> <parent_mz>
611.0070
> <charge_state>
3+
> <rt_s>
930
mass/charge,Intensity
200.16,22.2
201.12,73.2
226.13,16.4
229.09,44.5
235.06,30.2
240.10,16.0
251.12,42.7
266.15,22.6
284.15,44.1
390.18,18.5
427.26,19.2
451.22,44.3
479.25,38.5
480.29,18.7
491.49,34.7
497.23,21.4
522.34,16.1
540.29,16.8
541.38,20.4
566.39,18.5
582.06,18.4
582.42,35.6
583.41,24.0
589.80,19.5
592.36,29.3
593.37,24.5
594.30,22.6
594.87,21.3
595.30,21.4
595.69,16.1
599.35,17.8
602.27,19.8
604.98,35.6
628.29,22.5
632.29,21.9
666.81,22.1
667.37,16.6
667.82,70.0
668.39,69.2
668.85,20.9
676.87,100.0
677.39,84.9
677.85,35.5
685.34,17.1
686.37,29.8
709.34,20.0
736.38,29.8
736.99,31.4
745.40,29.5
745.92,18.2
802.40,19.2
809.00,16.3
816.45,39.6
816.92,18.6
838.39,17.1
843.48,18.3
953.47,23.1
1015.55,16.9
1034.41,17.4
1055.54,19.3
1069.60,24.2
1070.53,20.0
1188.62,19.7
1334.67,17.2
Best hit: DLLHPSLEEEKKKHK [very high]
PTMs: none; Mass error: -0.4 ppm; Matched intensity: 34%; Bond coverage: 9 of 14; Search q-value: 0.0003; Protein match: Ribosomal protein eS27-like (RPS27L, Q71UM5); Location: 6-20; Taxon: Homo sapiens
Interpreted peaks:
y2 +HK: 284.15
y4 +KK: 540.29
y5 +K: 668.39
y8 +EEE: 1055.54
y10++ +SL: 628.29
y11++ +P: 676.87
y12++ +H: 745.40
y13++ +L: 802.40
b2 +DL: 229.09
b4 +LH: 479.25
b4++: 240.10
b9: 1034.41
b10++ +E: 582.42
y2-H2O: 266.15
y4-H2O: 522.34
a2: 201.12
precursor-H2O+++: 604.98

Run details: The analysed material came from Homo sapiens. Peptides were produced with trypsin as the protease. Setup: LTQ Orbitrap, HCD. Expect fragment mass errors of up to 0.5 m/z.